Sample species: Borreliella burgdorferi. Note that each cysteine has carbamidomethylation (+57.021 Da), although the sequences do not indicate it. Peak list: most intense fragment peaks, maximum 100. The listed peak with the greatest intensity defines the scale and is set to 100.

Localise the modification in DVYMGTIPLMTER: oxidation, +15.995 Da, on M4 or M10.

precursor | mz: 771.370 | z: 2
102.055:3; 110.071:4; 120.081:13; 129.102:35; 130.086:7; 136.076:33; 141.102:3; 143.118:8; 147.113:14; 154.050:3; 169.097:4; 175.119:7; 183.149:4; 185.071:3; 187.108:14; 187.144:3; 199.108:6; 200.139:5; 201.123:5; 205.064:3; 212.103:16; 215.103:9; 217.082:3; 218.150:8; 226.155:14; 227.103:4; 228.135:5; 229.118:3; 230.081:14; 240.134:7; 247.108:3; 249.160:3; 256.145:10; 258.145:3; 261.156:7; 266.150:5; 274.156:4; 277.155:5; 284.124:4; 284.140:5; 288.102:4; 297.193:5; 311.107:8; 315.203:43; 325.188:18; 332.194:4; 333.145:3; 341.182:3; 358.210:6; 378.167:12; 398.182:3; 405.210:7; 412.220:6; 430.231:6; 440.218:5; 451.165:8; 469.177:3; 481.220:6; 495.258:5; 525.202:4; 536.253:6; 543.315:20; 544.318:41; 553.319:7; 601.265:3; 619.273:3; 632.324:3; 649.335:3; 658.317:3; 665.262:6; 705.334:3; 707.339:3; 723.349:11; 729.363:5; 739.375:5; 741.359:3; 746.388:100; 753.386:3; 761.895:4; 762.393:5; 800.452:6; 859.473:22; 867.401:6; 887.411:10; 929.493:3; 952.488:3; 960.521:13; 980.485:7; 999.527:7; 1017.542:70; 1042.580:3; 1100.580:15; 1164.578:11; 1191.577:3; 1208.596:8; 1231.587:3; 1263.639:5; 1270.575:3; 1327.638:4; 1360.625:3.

The site is M4: DVYM(ox)GTIPLMTER. M4 accounts for y6 at 746.388, y7 at 859.473 and y9 at 1017.542, which M10 cannot do.

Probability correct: 99%
Annotation:
102.055,immonium E
136.076,immonium Y
175.119,y1
187.108,a2
215.103,b2
378.167,b3
405.210,y3
469.177,internal-YM(ox)GT
525.202,b4
536.253,y4
619.273,b6-CH4SO
649.335,y5
665.262,b6-H2O
729.363,y6-NH3
739.375,parent-CH4SO^2+
746.388,y6
859.473,y7
960.521,y8
999.527,y9-H2O
1017.542,y9
1100.580,y10-CH4SO
1164.578,y10
1263.639,y11-CH4SO
1327.638,y11